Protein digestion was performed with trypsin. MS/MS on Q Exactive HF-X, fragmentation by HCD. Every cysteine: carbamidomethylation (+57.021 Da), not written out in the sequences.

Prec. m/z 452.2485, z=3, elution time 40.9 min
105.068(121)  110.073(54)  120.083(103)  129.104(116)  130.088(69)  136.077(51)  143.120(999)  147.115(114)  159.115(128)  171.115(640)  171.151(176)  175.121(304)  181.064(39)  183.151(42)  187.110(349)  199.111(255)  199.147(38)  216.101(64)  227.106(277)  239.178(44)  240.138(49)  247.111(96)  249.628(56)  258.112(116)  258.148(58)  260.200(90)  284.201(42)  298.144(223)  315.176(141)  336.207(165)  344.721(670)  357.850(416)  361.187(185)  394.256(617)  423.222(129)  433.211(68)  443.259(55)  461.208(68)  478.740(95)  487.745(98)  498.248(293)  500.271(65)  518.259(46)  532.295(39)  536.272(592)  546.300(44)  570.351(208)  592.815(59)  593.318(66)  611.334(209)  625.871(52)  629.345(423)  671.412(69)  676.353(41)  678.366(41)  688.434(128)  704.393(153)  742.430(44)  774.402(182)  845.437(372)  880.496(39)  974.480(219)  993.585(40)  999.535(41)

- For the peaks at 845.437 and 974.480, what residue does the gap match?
  With a residue mass of 129.043, glutamate (E) matches the gap of 129.043.

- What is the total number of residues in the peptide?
  Its length is 12 residues.

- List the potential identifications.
  AVLPEAYLHGER (99%)

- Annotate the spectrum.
  immonium H: 110.073
immonium Y: 136.077
a2: 143.120
b2: 171.115
y1: 175.121
int PE-CO: 199.111
int PE: 227.106
y4++: 249.628
b3: 284.201
int PEA: 298.144
y9+++: 357.850
y3: 361.187
y7++: 423.222
int PEAY: 461.208
y8-H2O++: 478.740
y8++: 487.745
y4: 498.248
y9++: 536.272
y10++: 592.815
y5-H2O: 593.318
y5: 611.334
y6: 774.402
y7: 845.437
y8: 974.480
Probable co-eluting peptide: GLSVADALPGGKDR, charge 3, m/z 452.59; its peaks: b3 258.148, y6 629.345, y7 742.430, y10 999.535